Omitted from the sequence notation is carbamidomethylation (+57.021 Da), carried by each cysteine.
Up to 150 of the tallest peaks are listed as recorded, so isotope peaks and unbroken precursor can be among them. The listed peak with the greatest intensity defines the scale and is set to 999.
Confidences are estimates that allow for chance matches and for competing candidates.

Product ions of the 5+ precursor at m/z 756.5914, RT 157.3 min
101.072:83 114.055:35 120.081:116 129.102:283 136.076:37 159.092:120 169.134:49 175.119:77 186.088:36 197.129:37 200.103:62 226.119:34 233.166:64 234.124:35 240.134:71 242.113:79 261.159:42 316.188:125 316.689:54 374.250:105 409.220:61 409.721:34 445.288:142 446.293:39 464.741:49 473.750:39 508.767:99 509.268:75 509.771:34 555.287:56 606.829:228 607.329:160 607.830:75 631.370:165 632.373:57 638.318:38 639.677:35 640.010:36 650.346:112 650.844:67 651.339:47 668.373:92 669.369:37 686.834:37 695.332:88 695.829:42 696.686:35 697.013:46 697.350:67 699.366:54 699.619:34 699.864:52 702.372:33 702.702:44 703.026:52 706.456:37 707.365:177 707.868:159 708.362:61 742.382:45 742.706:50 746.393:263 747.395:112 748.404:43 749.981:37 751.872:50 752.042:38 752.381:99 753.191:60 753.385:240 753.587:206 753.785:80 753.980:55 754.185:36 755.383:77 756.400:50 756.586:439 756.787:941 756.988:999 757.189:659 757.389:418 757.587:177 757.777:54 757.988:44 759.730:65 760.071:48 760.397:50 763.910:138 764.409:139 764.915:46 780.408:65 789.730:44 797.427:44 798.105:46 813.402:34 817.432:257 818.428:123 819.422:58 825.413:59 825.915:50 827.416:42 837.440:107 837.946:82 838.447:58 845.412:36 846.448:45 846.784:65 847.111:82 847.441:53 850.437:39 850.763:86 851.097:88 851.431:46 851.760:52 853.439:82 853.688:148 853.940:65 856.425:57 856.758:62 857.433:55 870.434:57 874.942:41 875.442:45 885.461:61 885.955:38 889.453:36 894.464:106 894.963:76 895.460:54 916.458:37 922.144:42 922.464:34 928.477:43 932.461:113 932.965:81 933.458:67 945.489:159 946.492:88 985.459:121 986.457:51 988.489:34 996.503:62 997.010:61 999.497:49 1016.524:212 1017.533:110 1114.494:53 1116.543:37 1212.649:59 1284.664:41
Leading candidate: [Acetyl]-AQKGQLSDDEKFLFVDKNFINSPVAQADWAAKR
Confidence: 0.99
Modified residues: acetylation on the N-terminus | Formula: C170H260N46O52 | Backbone bonds with an ion: 27 of 32 | From protein: Myosin-11 (MYH11, P35749) | Protein positions: 2-34 | Taxon: Homo sapiens | Precursor neutral mass: 3777.921 Da | Stretches of unproven order: K3-Q5, S7-D8, P23-V24, A31-K32
Peak labels:
175.12  y1
374.25  y3
445.29  y4
631.37  y5
316.19  y5²⁺
746.39  y6
817.43  y7
409.22  y7²⁺
945.49  y8
1016.52  y9
508.77  y9²⁺
1212.65  y11
606.83  y11²⁺
650.35  y12²⁺
707.37  y13²⁺
763.91  y14²⁺
837.44  y15²⁺
894.46  y16²⁺
759.73  y20³⁺
797.43  y21³⁺
846.45  y22³⁺
114.06  b1
242.11  b2
555.29  b5
668.37  b6
870.43  b8
985.46  b9
1114.49  b10
695.33  b12²⁺
751.87  b13²⁺
825.41  b14²⁺
874.94  b15²⁺
932.46  b16²⁺
996.50  b17²⁺
827.42  b21³⁺
856.43  b22³⁺
464.74  y8-NH3²⁺
999.50  y9-NH3
885.46  y16-H2O²⁺
753.19  p-NH3⁵⁺
756.59  p⁵⁺
169.13  int. PV-CO
186.09  int. GQ
197.13  int. PV
200.10  int. AQ
233.17  int. FL-CO
261.16  int. FL
101.07  imm. Q
120.08  imm. F
159.09  imm. W
316.69  y5²⁺ isotope
409.72  y7²⁺ isotope
446.29  y4 isotope
509.27  y9²⁺ isotope
509.77  y9²⁺ 2nd isotope
607.33  y11²⁺ isotope
607.83  y11²⁺ 2nd isotope
632.37  y5 isotope
650.84  y12²⁺ isotope
695.83  b12²⁺ isotope
707.87  y13²⁺ isotope
747.40  y6 isotope
748.40  y6 2nd isotope
753.39  p-NH3⁵⁺ isotope
753.59  p-NH3⁵⁺ 2nd isotope
753.79  p-NH3⁵⁺ 3rd isotope
756.79  p⁵⁺ isotope
756.99  p⁵⁺ 2nd isotope
757.19  p⁵⁺ 3rd isotope
760.07  y20³⁺ isotope
764.41  y14²⁺ isotope
764.92  y14²⁺ 2nd isotope
825.92  b14²⁺ isotope
837.95  y15²⁺ isotope
838.45  y15²⁺ 2nd isotope
846.78  y22³⁺ isotope
856.76  b22³⁺ isotope
875.44  b15²⁺ isotope
885.96  y16-H2O²⁺ isotope
894.96  y16²⁺ isotope
895.46  y16²⁺ 2nd isotope
932.97  b16²⁺ isotope
946.49  y8 isotope
986.46  b9 isotope
997.01  b17²⁺ isotope
1017.53  y9 isotope

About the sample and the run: The sample was taken from Homo sapiens. The sample: material: FFPE prostate tissue; extract: whole cell protein extract; method: super-SILAC spike-in, SAX fractionation, Q Exactive. Digestion protease: trypsin. Fragmentation by HCD.